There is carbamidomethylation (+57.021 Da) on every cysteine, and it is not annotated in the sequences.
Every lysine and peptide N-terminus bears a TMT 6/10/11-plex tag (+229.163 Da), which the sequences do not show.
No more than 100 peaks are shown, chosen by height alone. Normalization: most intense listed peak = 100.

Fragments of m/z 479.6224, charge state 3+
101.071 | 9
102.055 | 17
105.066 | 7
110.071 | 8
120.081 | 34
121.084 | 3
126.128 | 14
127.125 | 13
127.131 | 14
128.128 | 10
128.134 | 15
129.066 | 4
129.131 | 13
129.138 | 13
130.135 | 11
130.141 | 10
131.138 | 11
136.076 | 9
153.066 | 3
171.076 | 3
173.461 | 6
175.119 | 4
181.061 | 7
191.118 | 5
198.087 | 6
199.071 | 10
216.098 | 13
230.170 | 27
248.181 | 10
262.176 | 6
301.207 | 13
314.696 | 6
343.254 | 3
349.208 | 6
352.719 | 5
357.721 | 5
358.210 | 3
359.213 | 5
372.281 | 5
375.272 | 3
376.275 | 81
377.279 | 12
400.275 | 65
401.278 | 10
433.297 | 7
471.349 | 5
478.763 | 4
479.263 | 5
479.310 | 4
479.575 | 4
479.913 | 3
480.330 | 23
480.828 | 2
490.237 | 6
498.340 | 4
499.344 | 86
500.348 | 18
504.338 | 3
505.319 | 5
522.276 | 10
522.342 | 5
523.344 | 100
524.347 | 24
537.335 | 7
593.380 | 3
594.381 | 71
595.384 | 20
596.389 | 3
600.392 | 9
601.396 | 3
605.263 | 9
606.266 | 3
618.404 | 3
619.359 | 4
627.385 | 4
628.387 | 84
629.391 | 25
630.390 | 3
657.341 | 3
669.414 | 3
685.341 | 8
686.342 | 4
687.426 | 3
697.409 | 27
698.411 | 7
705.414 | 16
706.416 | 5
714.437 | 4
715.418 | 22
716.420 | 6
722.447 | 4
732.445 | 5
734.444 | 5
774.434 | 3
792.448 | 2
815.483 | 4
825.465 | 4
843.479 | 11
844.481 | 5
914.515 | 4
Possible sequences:
1. AVVESQAFK | 99%
Chemical formula: C60[13C]8H111N13[15N]2O18
Share of listed intensity explained: 79%
Bonds covered: 8 of 8
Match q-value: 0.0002
Source protein: IQ domain-containing protein N (IQCN, Q9H0B3)
Location: 84-92
Organism: Homo sapiens
Assigned peaks:
y1	376.275
y2	523.344
y2^2	262.176
y3	594.381
b1	301.207
b2	400.275
b3	499.344
b4	628.387
b5	715.418
b6	843.479
b7	914.515
y4-NH3	705.414
y5-NH3	792.448
b5-H2O	697.409
b6-H2O	825.465
a2	372.281
a3	471.349
a4	600.392
a5	687.426
a6	815.483
int. SQ-H2O	198.087
int. SQ	216.098
imm Q	101.071
imm E	102.055
imm F	120.081
tag ion	230.170
reporter	126.128
reporter	127.125
reporter	127.131
reporter	128.128
reporter	128.134
reporter	129.131
reporter	129.138
reporter	130.135
reporter	130.141
reporter	131.138
imm F isotope	121.084
y1 isotope	377.279
b2 isotope	401.278
b3 isotope	500.348
y2 isotope	524.347
y3 isotope	595.384
y3 2nd isotope	596.389
a4 isotope	601.396
b4 isotope	629.391
b4 2nd isotope	630.390
b5-H2O isotope	698.411
y4-NH3 isotope	706.416
b5 isotope	716.420
b6 isotope	844.481

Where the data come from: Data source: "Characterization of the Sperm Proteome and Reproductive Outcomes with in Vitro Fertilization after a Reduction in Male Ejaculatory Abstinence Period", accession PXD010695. The sample was obtained from Homo sapiens. Experimental condition: material: sperm from semen; clinical group: normal. Protease used: trypsin. Fragmentation was carried out by HCD, with Orbitrap Fusion as the instrument.